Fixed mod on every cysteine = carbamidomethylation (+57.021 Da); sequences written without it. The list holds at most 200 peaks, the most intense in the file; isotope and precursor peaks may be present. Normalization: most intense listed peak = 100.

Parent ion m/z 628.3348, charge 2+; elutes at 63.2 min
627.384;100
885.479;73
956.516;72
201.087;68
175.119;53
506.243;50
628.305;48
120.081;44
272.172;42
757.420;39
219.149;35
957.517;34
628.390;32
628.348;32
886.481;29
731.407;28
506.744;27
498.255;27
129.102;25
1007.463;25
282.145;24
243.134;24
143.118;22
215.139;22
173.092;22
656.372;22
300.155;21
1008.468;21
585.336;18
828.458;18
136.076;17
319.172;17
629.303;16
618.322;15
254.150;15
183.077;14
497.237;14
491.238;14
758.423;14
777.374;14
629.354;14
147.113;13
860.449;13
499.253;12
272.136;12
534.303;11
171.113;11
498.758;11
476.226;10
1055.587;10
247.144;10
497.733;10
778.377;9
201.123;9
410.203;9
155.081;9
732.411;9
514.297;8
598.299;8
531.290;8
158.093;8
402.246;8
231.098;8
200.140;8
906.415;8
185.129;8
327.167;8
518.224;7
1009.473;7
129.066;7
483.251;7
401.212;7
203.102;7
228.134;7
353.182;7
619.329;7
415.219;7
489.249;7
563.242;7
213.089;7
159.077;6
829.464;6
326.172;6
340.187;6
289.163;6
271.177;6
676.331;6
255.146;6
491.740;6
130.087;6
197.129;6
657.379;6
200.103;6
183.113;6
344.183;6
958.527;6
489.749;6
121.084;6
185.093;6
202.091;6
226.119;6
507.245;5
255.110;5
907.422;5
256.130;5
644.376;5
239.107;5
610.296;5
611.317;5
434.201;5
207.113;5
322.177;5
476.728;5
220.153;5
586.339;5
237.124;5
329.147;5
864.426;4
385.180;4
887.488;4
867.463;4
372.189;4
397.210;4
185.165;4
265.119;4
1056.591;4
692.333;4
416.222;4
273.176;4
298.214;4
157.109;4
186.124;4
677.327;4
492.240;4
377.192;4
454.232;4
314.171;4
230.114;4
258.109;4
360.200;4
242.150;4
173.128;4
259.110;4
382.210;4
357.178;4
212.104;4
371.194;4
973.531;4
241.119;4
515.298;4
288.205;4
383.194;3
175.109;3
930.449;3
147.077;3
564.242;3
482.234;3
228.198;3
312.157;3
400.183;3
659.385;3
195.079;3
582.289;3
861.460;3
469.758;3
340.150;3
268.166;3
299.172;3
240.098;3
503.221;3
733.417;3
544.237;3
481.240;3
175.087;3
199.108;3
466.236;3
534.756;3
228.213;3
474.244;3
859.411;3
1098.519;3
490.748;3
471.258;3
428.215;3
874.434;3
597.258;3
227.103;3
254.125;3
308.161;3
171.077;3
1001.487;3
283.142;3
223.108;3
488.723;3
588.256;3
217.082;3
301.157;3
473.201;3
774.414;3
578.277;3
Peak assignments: internal-AG 129.066; internal-AV-CO 143.118; y1-H2O+ 157.109; y1-NH3+ 158.093; internal-AV 171.113; a2+ 173.092; y1+ 175.119; b2-H2O+ 183.077; internal-AL 185.129; internal-EP-CO 199.108; internal-AGA 200.103; b2+ 201.087; b2+ isotope 202.091; internal-GAT-H2O 212.104; internal-LE-CO 215.139; internal-EP 227.103; internal-VAG 228.134; internal-GAT 230.114; internal-AVA 242.150; internal-LE 243.134; y2-NH3+ 255.146; y2+ 272.172; y2+ isotope 273.176; b3-H2O+ 282.145; internal-AVAG 299.172; b3+ 300.155; b3+ isotope 301.157; internal-ALE 314.171; internal-LEP-H2O 322.177; internal-LEP 340.187; b4-H2O+ 353.182; b4+ 371.194; y3+ 401.212; b5-H2O+ 410.203; b5+ 428.215; y10-H2O++ 469.758; a6+ 471.258; b6-H2O+ 481.240; b6+ 499.253; y4+ 514.297; y4+ isotope 515.298; b7-H2O+ 582.289; y5+ 585.336; y5+ isotope 586.339; y6+ 656.372; y6+ isotope 657.379; y7+ 757.420; y7+ isotope 758.423; y8+ 828.458; y8+ isotope 829.464; y9-H2O+ 867.463; y9+ 885.479; y9+ isotope 886.481; y9+ 2nd isotope 887.488; y10+ 956.516; y10+ isotope 957.517; y10+ 2nd isotope 958.527; y11+ 1055.587; y11+ isotope 1056.591
Peptide matches: {"EAVAGATAALEPR": "99%"}
Chemical formula: C53H90N16O19; Monoisotopic mass: 1254.6568 Da; Matched intensity: 41%; Bonds covered: 11 of 12; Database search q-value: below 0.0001; Protein's organism: Homo sapiens; Precursor neutral mass: 1254.655 Da

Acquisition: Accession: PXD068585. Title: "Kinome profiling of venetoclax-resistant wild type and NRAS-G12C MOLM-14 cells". The sample was taken from Homo sapiens. Experimental condition: strain: MOLM-14; material: cells; genotype: NRAS G12C; extract: multiplexed kinase inhibitor bead enrichment. Enzyme: trypsin. The fragmentation method was HCD, and the measurements were made on Q Exactive HF.